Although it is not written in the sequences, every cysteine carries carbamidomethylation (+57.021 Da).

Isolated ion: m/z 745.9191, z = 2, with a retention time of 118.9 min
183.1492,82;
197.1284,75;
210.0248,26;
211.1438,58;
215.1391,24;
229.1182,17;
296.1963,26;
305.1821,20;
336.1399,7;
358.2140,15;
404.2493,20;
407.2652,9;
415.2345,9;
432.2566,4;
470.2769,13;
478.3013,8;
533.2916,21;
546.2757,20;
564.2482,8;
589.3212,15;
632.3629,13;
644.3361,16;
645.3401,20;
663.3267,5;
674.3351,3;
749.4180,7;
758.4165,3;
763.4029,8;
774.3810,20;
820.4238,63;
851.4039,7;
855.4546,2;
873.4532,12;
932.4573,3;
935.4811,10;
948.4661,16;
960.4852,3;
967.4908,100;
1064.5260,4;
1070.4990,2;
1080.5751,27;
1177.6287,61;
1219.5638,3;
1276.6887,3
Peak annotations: {"305.1821": "y3", "404.2493": "y4", "533.2916": "y5", "632.3629": "y6", "763.4029": "y7", "820.4238": "y8", "967.4908": "y9", "1080.5751": "y10", "1177.6287": "y11", "589.3212": "y11++", "1276.6887": "y12", "215.1391": "b2", "197.1284": "b2-H2O", "296.1963": "b3-H2O", "183.1492": "internal-PL-CO", "211.1438": "internal-PL", "229.1182": "internal-VE", "336.1399": "internal-FGM", "358.2140": "internal-PLF", "415.2345": "internal-PLFG", "546.2757": "internal-PLFGM", "645.3401": "internal-PLFGMV"}
Proposed sequence: LTVPLFGMVEVSAK
Confidence: confident
Competing matches: none
Elemental formula: C69H115N15O19S
Calculated monoisotopic mass: 1489.8214 Da
Mass error: +1.5 ppm
Bond coverage: 10 of 13
Source protein: Apolipoprotein B-100 (LOC106571178, A0A1S3M854)
Protein's organism: Salmo salar
Order not fixed by the main ion series: L1-T2, S12-K14

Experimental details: Organism: Salmo salar. Experimental condition: material: blood plasma. Protein cleavage by trypsin. Measured on Q Exactive.